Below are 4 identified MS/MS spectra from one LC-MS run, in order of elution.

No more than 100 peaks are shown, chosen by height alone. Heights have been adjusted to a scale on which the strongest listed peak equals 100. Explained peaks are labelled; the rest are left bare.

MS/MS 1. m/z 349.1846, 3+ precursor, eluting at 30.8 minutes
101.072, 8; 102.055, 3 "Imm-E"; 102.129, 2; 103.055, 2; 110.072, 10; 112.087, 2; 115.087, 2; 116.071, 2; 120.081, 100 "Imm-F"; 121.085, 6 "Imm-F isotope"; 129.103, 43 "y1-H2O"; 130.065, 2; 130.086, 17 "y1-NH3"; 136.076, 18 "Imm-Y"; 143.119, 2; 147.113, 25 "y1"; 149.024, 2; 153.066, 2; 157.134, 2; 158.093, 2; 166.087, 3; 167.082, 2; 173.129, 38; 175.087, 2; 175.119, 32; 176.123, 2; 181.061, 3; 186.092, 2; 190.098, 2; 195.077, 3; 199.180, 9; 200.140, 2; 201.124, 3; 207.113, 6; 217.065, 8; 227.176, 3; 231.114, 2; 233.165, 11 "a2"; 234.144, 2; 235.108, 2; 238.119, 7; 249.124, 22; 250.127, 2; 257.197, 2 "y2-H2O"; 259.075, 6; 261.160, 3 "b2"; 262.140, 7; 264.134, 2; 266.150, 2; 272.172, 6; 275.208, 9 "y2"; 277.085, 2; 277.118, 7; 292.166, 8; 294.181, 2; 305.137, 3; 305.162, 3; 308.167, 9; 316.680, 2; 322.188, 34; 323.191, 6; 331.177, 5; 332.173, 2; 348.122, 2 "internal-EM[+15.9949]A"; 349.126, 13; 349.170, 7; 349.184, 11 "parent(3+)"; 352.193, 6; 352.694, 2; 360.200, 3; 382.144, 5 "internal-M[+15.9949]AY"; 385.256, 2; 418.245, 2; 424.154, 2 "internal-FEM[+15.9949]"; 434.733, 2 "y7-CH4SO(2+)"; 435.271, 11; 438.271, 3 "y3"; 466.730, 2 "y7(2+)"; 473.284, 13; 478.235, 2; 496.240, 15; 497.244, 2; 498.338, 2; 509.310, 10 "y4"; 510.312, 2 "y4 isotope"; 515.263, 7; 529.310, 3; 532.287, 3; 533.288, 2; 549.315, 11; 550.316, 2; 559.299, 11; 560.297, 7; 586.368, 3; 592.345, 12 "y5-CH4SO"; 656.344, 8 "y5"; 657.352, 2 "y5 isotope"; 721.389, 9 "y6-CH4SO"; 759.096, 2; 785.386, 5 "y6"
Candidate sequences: {"LFEM[+15.9949]AYKK": 0.99}
Bonds covered: 7 of 7
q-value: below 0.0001

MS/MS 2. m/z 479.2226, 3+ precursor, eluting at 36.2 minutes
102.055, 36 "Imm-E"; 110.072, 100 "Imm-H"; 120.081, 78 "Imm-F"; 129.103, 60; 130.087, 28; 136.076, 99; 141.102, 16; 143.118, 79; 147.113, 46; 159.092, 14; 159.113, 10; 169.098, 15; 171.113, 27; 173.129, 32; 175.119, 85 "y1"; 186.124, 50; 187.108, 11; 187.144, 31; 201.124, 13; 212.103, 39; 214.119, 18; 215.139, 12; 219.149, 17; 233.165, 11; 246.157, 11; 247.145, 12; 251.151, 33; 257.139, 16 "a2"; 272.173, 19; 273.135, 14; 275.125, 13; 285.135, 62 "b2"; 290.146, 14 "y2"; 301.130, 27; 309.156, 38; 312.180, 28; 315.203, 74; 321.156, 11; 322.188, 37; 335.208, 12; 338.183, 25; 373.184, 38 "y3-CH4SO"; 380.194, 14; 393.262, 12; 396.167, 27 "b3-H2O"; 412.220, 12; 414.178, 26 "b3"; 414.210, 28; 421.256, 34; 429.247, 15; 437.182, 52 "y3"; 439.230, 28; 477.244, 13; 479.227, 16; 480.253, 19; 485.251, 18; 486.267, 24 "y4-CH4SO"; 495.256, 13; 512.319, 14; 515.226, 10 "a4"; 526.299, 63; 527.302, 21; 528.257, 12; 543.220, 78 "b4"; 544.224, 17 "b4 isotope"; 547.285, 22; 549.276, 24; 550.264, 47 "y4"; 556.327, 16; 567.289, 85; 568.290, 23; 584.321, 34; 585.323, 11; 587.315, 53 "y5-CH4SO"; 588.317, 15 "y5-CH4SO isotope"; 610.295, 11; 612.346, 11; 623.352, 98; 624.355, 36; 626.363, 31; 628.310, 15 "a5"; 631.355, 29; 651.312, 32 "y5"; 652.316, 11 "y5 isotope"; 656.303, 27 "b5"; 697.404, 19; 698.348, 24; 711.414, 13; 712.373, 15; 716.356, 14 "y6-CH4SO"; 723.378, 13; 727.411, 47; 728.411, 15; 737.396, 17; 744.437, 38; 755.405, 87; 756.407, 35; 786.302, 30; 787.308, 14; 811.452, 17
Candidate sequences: {"HFEELETIM[+15.9949]DR": 0.99}
Bonds covered: 9 of 10
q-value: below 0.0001
Probable co-eluting peptide: VAIHYINPPNPAK (3+, m/z 478.60): 147.113 (y1) | 171.113 (b2) | 315.203 (y3) | 421.256 (b4) | 429.247 (y4) | 526.299 (y5) | 584.321 (b5) | 623.352 (y6) | 697.404 (b6) | 737.396 (y7) | 811.452 (b7)

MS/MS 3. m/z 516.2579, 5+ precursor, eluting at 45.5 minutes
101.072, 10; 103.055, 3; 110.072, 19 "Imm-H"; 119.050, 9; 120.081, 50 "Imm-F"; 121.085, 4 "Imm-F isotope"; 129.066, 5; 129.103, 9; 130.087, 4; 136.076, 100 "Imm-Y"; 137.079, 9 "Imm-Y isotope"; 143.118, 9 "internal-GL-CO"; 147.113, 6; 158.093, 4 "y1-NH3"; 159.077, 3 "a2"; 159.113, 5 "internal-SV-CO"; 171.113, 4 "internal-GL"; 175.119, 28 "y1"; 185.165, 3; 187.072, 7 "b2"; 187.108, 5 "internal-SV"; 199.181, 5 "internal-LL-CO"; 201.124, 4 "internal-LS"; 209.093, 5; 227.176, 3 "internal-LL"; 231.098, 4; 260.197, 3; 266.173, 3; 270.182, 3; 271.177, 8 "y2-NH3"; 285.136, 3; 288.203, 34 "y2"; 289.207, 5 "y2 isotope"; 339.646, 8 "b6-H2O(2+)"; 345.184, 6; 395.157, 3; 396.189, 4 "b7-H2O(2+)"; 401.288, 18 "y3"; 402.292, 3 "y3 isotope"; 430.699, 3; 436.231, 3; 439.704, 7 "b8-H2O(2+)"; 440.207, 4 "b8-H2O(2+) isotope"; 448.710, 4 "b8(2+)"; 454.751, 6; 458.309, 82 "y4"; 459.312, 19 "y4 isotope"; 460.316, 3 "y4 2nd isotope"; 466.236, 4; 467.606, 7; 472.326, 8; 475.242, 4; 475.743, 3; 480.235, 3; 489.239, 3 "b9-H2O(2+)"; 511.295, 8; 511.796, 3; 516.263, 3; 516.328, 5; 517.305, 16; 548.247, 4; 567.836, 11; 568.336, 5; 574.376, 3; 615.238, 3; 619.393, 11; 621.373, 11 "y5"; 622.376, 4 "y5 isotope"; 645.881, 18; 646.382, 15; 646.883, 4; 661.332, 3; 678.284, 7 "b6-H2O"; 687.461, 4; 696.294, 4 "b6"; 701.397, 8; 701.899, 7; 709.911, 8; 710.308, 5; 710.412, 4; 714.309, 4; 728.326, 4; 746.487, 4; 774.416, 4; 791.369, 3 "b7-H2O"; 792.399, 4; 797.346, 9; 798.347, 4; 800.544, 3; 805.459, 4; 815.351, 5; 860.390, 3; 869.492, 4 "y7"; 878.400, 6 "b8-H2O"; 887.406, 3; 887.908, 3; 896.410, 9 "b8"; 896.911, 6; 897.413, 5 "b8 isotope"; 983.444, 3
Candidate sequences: {"EGKEHDLSVSSDSTHVTFYGLLR": 0.90}
Bonds covered: 9 of 22
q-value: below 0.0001

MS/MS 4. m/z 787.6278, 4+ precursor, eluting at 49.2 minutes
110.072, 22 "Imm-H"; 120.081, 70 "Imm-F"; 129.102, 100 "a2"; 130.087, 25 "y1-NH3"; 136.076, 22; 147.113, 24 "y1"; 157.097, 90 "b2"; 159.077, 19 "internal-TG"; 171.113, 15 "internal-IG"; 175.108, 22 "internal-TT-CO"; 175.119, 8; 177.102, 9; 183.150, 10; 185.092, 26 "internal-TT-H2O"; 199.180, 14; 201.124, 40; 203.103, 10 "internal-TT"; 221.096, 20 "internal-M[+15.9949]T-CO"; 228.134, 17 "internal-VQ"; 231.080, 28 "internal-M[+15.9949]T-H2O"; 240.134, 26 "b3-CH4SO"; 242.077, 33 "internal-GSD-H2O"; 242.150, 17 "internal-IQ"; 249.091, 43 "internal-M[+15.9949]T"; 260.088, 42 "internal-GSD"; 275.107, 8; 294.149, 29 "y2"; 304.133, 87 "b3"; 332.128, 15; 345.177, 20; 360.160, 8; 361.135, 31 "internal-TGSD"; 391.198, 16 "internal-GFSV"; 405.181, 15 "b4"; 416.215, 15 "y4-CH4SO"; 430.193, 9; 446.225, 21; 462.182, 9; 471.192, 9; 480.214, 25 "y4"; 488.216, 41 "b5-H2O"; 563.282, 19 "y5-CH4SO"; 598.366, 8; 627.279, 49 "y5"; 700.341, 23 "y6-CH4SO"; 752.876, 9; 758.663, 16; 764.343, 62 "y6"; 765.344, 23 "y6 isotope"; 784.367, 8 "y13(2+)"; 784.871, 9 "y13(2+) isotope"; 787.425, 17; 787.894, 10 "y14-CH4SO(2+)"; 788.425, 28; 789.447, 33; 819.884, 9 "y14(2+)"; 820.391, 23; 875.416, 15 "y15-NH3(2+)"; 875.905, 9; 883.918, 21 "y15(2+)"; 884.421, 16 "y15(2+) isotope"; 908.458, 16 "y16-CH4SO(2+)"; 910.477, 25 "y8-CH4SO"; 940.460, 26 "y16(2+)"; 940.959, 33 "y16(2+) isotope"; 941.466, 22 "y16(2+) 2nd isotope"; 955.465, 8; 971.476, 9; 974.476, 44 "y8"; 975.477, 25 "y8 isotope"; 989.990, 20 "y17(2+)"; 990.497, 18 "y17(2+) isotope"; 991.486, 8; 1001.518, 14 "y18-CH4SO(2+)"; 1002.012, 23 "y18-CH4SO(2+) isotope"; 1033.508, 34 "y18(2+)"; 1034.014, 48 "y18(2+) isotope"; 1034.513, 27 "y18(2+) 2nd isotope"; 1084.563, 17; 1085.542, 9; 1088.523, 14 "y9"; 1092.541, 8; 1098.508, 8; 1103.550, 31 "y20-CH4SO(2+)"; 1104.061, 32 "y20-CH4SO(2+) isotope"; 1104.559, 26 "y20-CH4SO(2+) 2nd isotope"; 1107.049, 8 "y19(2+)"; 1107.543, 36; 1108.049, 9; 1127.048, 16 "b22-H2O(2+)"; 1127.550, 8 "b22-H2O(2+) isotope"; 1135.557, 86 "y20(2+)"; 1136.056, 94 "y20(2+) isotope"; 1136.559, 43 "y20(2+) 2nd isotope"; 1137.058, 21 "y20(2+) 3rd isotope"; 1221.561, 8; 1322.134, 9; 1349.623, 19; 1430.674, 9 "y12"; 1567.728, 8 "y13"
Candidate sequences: {"GVM[+15.9949]TTGSDIGFSVIQAHDVQNPLHFGEM[+15.9949]K": 0.99}
Bonds covered: 19 of 28
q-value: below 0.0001

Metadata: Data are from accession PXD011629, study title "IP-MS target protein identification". Protease used: trypsin. Acquired with HCD fragmentation.